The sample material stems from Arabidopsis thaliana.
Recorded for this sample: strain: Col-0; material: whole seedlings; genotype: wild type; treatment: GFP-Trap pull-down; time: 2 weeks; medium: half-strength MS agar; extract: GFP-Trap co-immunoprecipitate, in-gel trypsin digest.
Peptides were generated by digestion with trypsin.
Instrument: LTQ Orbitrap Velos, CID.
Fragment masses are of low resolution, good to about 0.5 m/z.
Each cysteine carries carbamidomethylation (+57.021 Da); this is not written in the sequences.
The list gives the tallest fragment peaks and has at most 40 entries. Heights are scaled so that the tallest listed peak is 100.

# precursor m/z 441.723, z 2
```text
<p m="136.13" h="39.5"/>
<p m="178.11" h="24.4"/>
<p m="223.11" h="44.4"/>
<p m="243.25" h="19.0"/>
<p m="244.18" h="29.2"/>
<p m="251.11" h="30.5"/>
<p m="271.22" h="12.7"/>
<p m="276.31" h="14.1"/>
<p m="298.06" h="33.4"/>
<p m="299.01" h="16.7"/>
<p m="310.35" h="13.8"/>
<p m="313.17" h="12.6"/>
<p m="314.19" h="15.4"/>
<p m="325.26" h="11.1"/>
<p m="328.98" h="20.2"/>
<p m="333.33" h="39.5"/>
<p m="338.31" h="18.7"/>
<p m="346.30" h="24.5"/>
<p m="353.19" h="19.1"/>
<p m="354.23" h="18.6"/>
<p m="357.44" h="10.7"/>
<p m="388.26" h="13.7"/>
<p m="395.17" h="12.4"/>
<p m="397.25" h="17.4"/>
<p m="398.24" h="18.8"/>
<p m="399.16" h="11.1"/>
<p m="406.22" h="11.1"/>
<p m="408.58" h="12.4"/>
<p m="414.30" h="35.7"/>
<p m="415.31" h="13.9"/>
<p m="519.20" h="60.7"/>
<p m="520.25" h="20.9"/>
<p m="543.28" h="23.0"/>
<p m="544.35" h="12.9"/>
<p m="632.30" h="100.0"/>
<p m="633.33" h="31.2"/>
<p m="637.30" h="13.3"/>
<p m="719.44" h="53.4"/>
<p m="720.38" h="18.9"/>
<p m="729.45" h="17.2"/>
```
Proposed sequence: YSLWGEK
Posterior probability: 99%
Mods: none
Theoretical neutral mass: 881.4283 Da
Intensity explained: 45%
Backbone bonds with an ion: 5 of 6
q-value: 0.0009
Identified fragments:
y5	632.30
y4	519.20
y6	719.44
a2	223.11
y3	333.33
y5 iso1	633.33
b2	251.11
b3-H2O	346.30
y4 iso1	520.25
y6 iso1	720.38
y2	276.31